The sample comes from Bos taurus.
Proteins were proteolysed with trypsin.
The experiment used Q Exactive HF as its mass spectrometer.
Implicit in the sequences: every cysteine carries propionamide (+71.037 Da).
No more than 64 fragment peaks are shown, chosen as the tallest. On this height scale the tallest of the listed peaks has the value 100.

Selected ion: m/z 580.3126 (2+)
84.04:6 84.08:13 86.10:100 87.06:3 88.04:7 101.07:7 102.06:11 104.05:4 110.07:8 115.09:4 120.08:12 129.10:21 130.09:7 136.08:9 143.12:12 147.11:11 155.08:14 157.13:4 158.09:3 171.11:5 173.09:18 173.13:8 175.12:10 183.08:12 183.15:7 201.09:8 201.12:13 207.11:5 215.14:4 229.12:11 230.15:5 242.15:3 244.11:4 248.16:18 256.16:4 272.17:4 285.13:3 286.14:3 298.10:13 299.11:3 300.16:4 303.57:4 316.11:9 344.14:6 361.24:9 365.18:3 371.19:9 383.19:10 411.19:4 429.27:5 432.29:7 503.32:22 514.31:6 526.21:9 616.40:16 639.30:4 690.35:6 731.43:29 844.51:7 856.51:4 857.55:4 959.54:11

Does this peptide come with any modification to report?
No modifications to list.

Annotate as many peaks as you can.
147.11 = y1, 248.16 = y2, 361.24 = y3, 432.29 = y4, 503.32 = y5, 616.40 = y6, 731.43 = y7, 844.51 = y8, 959.54 = y9, 201.09 = b2, 316.11 = b3, 129.10 = y1-18, 130.09 = y1-17, 230.15 = y2-18, 183.08 = b2-18, 298.10 = b3-18, 411.19 = b4-18, 526.21 = b5-18, 639.30 = b6-18, 102.06 = a1, 173.09 = a2, 201.12 = int. DL-28, 215.14 = int. IT, 229.12 = int. DL, 256.16 = int. IAA, 300.16 = int. ADL, 344.14 = int. DLD, 371.19 = int. DIAA, 84.04 = immonium E-18, 84.08 = immonium K-17, 86.10 = immonium L/I, 88.04 = immonium D

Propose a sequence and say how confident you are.
#1 EADLDIAAITK, secure, 99%

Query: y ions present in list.
y1, y2, y3, y4, y5, y6, y7, y8 and y9.

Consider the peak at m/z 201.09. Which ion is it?
The signal at m/z 201.09 corresponds to b2, namely the first 2 residues (EA), charge 1+.